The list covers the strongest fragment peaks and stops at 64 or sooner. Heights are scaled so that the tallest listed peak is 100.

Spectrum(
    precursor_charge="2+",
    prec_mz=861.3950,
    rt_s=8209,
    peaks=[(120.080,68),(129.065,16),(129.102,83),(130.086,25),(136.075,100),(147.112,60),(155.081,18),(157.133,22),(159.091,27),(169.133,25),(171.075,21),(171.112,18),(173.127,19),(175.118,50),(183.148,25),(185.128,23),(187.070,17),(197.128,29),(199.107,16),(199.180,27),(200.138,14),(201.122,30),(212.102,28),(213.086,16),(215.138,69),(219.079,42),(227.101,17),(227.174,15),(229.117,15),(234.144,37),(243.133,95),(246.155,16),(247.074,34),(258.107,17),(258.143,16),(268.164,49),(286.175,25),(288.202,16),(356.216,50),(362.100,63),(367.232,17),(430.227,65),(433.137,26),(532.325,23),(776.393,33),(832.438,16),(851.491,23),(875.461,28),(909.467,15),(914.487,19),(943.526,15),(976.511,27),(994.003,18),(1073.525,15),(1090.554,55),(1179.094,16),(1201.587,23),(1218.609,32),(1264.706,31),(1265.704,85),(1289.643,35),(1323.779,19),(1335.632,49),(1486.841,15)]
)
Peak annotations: 175.118 -> y1 +R, 288.202 -> y2 +L, 532.325 -> y4 +LM, 776.393 -> y6 +ED, 875.461 -> y7 +V, 976.511 -> y8 +T, 1090.554 -> y9 +N, 1218.609 -> y10 +Q, 1289.643 -> y11 +A, 247.074 -> b2 +DM, 362.100 -> b3 +D, 433.137 -> b4 +A, 1073.525 -> y9-NH3, 1201.587 -> y10-NH3, 219.079 -> a2, 258.107 -> internal-DAA
Best candidate: DMDAAQNTVEDLMLR
Estimated confidence: 99%
Not ruled out: none
Elemental formula: C69H116N20O27S2 | Theoretical neutral mass: 1720.7760 Da | Mass error: -0.3 ppm | Share of listed intensity explained: 25% | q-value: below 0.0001 | Protein match: Uncharacterized LOC115589785 (LOC115589785, A0A671TPH1) | Organism: Sparus aurata | Measured neutral mass: 1720.775 Da | Order taken from the database: D1-M2, E10-D11, L12-M13

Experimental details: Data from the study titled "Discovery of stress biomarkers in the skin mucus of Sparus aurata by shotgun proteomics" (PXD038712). Source organism: Sparus aurata. The sample: material: skin mucus; treatment: hypoxia. enzyme=trypsin. The mass spectrometer was Q Exactive.